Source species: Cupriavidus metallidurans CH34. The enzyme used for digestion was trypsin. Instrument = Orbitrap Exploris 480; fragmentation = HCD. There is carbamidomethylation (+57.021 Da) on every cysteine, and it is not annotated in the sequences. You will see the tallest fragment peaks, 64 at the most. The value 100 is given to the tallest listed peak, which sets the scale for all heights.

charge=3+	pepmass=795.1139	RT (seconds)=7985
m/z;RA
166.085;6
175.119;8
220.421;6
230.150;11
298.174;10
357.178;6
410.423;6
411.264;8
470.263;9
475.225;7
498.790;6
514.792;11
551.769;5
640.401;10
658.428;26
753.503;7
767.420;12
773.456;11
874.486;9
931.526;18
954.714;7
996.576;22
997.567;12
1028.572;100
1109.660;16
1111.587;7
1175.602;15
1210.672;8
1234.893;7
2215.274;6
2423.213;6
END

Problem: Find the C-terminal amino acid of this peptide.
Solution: R, that is, arginine.

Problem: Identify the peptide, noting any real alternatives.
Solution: TKPTVILQDLVM(+15.99)PGTDGLTLVR
Confidence: 99%

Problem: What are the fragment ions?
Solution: y1 (175.119), b2 (230.150), int LQD (357.178), int PTVI (411.264), int ILQD (470.263), int DLVM(+15.99) (475.225), b9(2+) (498.790), y10(2+) (514.792), b6 (640.401), y6 (658.428), y7 (773.456), y8 (874.486), y9 (931.526), b9 (996.576), y10 (1028.572), b10 (1109.660), y11 (1175.602)

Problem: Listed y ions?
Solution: y1, y6, y7, y8, y9, y10 and y11.

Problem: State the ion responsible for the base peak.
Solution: m/z 1028.572 is labelled y10, which refers to the last 10 residues (PGTDGLTLVR), charge 1+.